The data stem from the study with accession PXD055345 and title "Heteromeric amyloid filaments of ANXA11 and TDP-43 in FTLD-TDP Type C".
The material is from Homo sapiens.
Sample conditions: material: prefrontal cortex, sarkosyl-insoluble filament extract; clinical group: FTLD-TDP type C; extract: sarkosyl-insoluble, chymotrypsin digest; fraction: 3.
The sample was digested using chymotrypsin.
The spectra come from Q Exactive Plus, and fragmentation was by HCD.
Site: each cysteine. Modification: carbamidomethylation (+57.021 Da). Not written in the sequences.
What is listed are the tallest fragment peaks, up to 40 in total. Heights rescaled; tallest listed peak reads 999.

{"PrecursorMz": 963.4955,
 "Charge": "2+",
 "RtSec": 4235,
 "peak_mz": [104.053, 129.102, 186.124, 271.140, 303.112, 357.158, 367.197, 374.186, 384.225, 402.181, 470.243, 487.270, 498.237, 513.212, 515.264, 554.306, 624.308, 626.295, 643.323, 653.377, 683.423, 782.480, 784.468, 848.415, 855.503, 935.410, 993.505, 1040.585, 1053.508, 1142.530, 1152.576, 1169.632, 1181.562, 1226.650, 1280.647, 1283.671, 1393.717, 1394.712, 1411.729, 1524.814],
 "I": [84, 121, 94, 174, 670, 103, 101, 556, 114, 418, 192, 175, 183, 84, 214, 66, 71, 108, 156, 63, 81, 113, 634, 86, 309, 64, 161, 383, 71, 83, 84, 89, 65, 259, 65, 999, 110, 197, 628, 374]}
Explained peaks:
104.053,immonium M
271.140,internal GNV
303.112,b3+
374.186,a4+
384.225,internal GNVL
402.181,b4+
487.270,a5+
498.237,b5-NH3+
515.264,b5+
554.306,internal PTRQA
626.295,b6-NH3+
643.323,b6+
653.377,internal PTRQAV
784.468,y7+
848.415,b17++
855.503,y8+
1040.585,y10+
1142.530,b12+
1169.632,y11+
1226.650,y12+
1283.671,y13+
1393.717,y14-H2O+
1394.712,y14-NH3+
1411.729,y14+
1524.814,y15+
Call: MGNVLQGGEGQAPTRQAVL, probability 99%
Molecular formula: C80H136N26O27S | Error: -1.3 ppm | Intensity explained: 83% | Bonds covered: 10 of 18 | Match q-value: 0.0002 | Neutral mass: 1924.976 Da | Order not shown by the fragments: M1-N3, G10-Q11, P13-A17, V18-L19